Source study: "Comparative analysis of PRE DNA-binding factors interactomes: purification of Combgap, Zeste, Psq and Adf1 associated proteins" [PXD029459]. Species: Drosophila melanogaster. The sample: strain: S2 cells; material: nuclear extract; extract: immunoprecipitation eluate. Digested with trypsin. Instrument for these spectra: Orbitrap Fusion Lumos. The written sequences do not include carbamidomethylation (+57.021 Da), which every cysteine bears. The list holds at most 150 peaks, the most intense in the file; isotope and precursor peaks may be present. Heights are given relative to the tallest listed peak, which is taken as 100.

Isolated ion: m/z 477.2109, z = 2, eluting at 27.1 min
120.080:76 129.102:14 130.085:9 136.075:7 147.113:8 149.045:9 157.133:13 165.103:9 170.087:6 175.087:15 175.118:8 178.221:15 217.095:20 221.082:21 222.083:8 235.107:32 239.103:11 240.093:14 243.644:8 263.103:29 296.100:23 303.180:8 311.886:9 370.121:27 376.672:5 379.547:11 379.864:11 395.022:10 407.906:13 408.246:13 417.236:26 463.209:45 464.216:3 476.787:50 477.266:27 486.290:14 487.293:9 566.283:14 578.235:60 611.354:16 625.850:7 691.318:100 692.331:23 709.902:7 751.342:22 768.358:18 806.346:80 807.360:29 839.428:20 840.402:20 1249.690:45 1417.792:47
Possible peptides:
- FDLDCQR, 99%
PTMs: only the fixed ones
Molecular formula: C39H60N12O14S
Precursor error: -0.0 ppm
Share of listed intensity explained: 39%
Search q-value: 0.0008
Protein's organism: Drosophila melanogaster
Neutral mass: 952.407 Da
Order not shown by the fragments: none
Ion assignments: imm F at 120.080, y1 at 175.118, a2 at 235.107, b2 at 263.103, y2 at 303.180, y3 at 463.209, y3 iso1 at 464.216, y4 at 578.235, y5 at 691.318, y6 at 806.346